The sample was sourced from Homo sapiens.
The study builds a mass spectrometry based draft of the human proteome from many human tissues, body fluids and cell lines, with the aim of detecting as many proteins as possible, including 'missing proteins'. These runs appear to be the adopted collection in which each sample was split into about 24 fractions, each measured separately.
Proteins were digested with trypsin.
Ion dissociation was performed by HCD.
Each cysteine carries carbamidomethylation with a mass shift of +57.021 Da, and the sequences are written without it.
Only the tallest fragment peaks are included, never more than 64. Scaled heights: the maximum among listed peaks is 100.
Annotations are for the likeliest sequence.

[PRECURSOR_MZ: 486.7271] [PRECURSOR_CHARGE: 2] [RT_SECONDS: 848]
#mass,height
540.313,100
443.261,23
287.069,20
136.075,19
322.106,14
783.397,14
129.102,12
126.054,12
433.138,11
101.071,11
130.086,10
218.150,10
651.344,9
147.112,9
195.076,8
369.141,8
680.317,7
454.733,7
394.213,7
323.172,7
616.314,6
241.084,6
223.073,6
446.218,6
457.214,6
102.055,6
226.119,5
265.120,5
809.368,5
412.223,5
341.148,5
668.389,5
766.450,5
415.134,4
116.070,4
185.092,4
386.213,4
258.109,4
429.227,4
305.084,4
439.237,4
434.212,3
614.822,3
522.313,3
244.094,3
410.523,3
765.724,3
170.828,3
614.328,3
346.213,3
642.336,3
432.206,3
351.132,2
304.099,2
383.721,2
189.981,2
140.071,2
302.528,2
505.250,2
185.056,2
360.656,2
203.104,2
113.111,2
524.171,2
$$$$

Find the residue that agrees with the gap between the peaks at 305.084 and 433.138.
The gap comes to 128.054. The residue that fits is glutamine (Q), residue mass 128.059.

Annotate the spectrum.
101.071,imm. Q
129.102,y1-H2O+
130.086,y1-NH3+
147.112,y1+
218.150,y2+
226.119,internal QP
241.084,b2-CH4SO+
244.094,internal DQ
287.069,b2-H2O+
305.084,b2+
323.172,internal QPP
341.148,internal DQP
346.213,y3+
369.141,b3-CH4SO+
433.138,b3+
443.261,y4+
540.313,y5+
651.344,y6-NH3+
783.397,y7+

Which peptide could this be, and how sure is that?
(+42.01)-M(+15.99)DQPPQAK
Match confidence: confident

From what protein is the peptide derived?
Heat shock 70 kDa protein 4 (HSPA4, P34932), residues 561 to 568.

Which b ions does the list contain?
b2 and b3.